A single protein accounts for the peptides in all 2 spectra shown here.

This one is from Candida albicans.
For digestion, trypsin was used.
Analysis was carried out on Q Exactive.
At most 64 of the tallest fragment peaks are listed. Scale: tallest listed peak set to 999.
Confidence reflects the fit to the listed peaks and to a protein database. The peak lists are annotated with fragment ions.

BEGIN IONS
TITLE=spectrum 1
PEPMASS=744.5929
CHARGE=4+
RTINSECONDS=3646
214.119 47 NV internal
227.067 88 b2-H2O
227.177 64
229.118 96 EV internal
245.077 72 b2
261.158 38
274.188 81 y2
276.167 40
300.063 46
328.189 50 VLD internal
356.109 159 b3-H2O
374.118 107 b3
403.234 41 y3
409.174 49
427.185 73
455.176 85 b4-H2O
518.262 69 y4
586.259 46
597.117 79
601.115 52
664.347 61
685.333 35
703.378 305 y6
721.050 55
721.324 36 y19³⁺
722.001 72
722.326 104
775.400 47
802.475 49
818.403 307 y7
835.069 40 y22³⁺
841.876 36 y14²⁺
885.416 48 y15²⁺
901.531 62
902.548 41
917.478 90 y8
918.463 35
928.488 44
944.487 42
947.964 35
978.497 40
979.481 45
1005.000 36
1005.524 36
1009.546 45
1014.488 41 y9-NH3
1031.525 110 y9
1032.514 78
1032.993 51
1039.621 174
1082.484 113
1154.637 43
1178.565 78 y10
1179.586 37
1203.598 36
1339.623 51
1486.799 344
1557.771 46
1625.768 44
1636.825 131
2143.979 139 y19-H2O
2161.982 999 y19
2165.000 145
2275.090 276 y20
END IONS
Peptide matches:
- EDEVLDIPTGHSLAC(+57.02)C(+57.02)FNVDGKDEVR (very high)

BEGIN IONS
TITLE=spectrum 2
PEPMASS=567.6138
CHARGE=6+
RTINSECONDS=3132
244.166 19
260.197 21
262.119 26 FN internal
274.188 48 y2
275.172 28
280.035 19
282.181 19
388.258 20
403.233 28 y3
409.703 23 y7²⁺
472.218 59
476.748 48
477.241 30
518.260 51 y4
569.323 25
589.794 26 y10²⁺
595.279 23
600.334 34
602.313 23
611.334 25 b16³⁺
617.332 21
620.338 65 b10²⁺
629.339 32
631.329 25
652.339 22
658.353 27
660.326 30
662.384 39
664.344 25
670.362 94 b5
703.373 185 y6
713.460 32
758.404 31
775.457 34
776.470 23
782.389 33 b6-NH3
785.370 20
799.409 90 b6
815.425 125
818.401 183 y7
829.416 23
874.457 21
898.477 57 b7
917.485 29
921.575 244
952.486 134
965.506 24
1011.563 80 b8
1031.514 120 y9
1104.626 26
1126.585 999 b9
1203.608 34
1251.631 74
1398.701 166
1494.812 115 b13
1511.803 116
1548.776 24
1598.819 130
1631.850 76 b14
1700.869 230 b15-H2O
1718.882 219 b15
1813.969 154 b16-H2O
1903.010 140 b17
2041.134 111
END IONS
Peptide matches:
- LRREDEVLDIPTGHSLAC(+57.02)C(+57.02)FNVDGKDEVR (very high)
Likely also present: VSIFEAVHGSAPDIAGK (3+), giving 275.17: y3 | 388.26: y4 | 600.33: y6 | 758.40: y8 | 815.43: y9 | 952.49: y10 | 1251.63: y13 | 1398.70: y14 | 1598.82: y16

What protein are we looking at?
NADH-cytochrome b5 reductase (CAALFM_CR09110CA, A0A1D8PTX6).

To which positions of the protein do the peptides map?
LRREDEVLDIPTGHSLACCFNVDGKDEVR (86-114), EDEVLDIPTGHSLACCFNVDGKDEVR (89-114).

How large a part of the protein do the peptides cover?
29 of the 285 residues, or 10%.